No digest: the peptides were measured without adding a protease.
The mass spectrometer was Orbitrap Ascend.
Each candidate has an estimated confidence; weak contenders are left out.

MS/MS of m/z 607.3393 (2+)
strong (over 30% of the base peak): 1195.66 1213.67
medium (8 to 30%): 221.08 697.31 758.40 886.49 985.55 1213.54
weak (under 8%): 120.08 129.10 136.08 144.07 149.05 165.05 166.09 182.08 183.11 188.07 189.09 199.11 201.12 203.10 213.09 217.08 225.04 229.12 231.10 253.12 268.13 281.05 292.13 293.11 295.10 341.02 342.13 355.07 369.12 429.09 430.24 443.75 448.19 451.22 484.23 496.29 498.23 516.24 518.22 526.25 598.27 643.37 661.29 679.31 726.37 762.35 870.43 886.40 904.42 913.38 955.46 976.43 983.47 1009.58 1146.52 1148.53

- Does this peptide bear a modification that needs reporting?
  No, none.

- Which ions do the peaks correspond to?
  - y3 +PKW, 430.24
- y5 +GR, 643.37
- y6 +D, 758.40
- y7 +K, 886.49
- y7++, 443.75
- y8 +V, 985.55
- b2 +EV, 229.12
- b9, 1009.58
- b9-H2O++, 496.29
- a2, 201.12
- p, 1213.67

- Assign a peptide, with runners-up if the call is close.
  EVVKDGRPKW
Confidence: near certain

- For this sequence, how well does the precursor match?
  The mass error is +2.1 ppm, as the calculated m/z is 607.3380.

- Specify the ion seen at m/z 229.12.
  That's b2 at m/z 229.12, in other words the first 2 residues (EV), charge 1+.

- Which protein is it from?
  Protein PRRC2B (PRRC2B, Q5JSZ5), residues 395 to 404.

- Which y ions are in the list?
  y3, y5, y6, y7 and y8.